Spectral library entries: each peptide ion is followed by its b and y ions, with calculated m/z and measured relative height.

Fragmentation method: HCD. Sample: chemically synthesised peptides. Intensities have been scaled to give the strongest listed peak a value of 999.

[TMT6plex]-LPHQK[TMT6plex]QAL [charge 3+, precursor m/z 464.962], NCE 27
132.102 166 y(1)
289.187 500 b(3) 2+
331.198 100 y(3)
343.254 400 b(1)
353.216 666 b(4) 2+
408.761 233 y(5) 2+
440.307 200 b(2)
525.817 233 y(7) 2+
531.845 999 b(5) 2+
577.366 832 b(3)
688.456 533 y(4)
816.514 333 y(5)

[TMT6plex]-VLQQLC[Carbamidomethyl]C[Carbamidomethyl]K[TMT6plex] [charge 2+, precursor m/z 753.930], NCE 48
329.239 999 b(1)
376.276 110 y(1)
442.323 380 b(2)
536.306 100 y(2)
570.381 250 b(3)
696.337 70 y(3)
698.440 70 b(4)
809.421 20 y(4)
811.524 10 b(5)

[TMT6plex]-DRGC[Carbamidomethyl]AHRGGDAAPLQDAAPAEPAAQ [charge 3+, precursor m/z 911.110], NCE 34
147.076 350 y(1)
218.114 420 y(2)
289.151 60 y(3)
345.197 160 b(1)
386.203 649 y(4)
395.197 60 b(5) 2+
501.298 40 b(2)
515.246 30 y(5)
541.777 30 b(7) 2+
598.799 30 b(9) 2+
656.312 659 b(10) 2+
683.336 150 y(7)
691.831 60 b(11) 2+
718.350 20 b(4)
727.349 220 b(12) 2+
789.388 20 b(5)
832.418 100 b(14) 2+
896.447 110 b(15) 2+
926.446 30 b(6)
953.961 999 b(16) 2+
971.972 20 y(20) 2+
989.479 280 b(17) 2+
1007.490 20 y(21) 2+
1024.998 519 b(18) 2+
1073.524 40 b(19) 2+
1109.043 110 b(20) 2+
1173.564 320 b(21) 2+
1257.609 50 b(23) 2+
1293.127 20 b(24) 2+
1311.617 40 b(10)

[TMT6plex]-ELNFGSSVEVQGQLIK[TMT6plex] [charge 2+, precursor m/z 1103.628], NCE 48
359.213 999 b(1)
376.276 440 y(1)
472.297 360 b(2)
489.360 140 y(2)
586.340 500 b(3)
602.444 70 y(3)
733.408 120 b(4)
787.524 20 y(5)
790.430 150 b(5)
877.462 110 b(6)
964.494 110 b(7)
1063.562 30 b(8)
1192.605 50 b(9)

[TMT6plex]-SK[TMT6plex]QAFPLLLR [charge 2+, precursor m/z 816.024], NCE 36
175.119 819 y(1)
288.203 80 y(2)
317.202 80 b(1)
401.287 80 y(3)
510.816 739 b(5) 2+
514.371 10 y(4)
559.342 230 b(6) 2+
611.424 260 y(5)
615.884 999 b(7) 2+
657.927 130 y(9) 2+
672.426 709 b(8) 2+
674.460 110 b(2)
728.968 280 b(9) 2+
758.492 140 y(6)
802.519 200 b(3)
829.529 160 y(7)
873.556 280 b(4)
957.588 170 y(8)
1020.624 529 b(5)
1117.677 20 b(6)
1230.761 200 b(7)
1314.846 80 y(9)
1343.845 220 b(8)
1456.929 320 b(9)

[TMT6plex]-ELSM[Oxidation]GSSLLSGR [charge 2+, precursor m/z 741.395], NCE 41
175.119 400 y(1)
232.140 160 y(2)
319.172 120 y(3)
359.213 999 b(1)
432.257 100 y(4)
472.297 320 b(2)
545.341 100 y(5)
559.329 270 b(3)
632.373 170 y(6)
706.364 30 b(4)
719.405 80 y(7)
763.386 40 b(5)
776.426 290 y(8)
850.418 40 b(6)
937.450 90 b(7)
1010.494 20 y(10)
1050.534 10 b(8)

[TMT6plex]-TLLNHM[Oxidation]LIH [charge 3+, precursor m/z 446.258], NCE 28
156.077 999 y(1)
269.161 90 y(2)
331.218 70 b(1)
333.673 130 y(5) 2+
382.245 130 y(3)
390.695 30 y(6) 2+
404.748 310 b(5) 2+
444.302 400 b(2)
478.265 529 b(6) 2+
529.280 140 y(4)
534.807 350 b(7) 2+
557.386 340 b(3)
591.349 90 b(8) 2+
666.339 80 y(5)
671.429 669 b(4)
780.382 30 y(6)
808.488 40 b(5)